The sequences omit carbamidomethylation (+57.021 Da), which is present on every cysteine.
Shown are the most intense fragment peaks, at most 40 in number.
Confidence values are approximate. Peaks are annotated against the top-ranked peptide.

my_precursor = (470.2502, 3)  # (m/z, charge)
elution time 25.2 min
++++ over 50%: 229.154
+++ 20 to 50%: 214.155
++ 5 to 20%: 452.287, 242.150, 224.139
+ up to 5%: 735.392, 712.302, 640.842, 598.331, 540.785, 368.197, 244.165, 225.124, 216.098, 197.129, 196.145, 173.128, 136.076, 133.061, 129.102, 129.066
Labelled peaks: 598.33 y_5; 735.39 y_6 +H; 368.20 y_6 2+; 540.79 y_9 2+ +TML; 640.84 y_11 2+ +SL; 129.07 b_2 +GA; 216.10 b_3 +S
Sequence: GASLTMLHQPTPR [highly likely, 90%]
Mods: none; Calculated mass: 1407.7293 Da; Backbone bonds with an ion: 5 of 12; Neutral mass: 1407.729 Da; Residues the ladder does not order: G1-A2, T5-L7, Q9-R13

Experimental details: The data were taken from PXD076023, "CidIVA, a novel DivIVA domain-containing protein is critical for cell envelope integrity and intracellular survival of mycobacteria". Protease used: trypsin. MS2 spectra: HCD, acquired on orbitrap.